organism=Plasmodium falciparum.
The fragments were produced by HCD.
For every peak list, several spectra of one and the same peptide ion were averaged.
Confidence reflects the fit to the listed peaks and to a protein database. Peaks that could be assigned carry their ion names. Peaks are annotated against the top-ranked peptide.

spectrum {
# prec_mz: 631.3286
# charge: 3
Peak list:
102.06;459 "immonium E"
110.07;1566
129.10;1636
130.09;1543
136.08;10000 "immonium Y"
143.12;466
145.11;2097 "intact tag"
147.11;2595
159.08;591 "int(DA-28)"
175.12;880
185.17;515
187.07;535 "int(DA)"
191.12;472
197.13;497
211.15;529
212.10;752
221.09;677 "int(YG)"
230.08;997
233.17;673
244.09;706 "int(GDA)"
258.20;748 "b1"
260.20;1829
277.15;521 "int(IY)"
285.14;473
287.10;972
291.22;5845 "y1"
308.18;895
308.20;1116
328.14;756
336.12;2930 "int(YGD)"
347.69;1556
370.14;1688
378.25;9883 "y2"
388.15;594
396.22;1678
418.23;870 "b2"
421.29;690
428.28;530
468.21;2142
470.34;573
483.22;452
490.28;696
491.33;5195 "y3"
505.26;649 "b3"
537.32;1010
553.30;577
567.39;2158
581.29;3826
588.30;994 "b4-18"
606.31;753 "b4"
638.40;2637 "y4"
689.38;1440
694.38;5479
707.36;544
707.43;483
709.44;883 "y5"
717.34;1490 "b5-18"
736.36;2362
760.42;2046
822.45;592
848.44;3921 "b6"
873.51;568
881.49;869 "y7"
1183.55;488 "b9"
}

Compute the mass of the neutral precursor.
It comes to 1890.964 Da, via (m/z − 1.00728) × 3.

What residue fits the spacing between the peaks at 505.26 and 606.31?
Measured gap 101.05 versus residue mass 101.05: a match to threonine (T).

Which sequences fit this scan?
[iTRAQ4plex]-IC[Carbamidomethyl]STEIYGDAFLSK[iTRAQ4plex] 99%

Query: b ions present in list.
b1, b2, b3, b4, b6 and b9.

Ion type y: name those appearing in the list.
y1, y2, y3, y4, y5 and y7.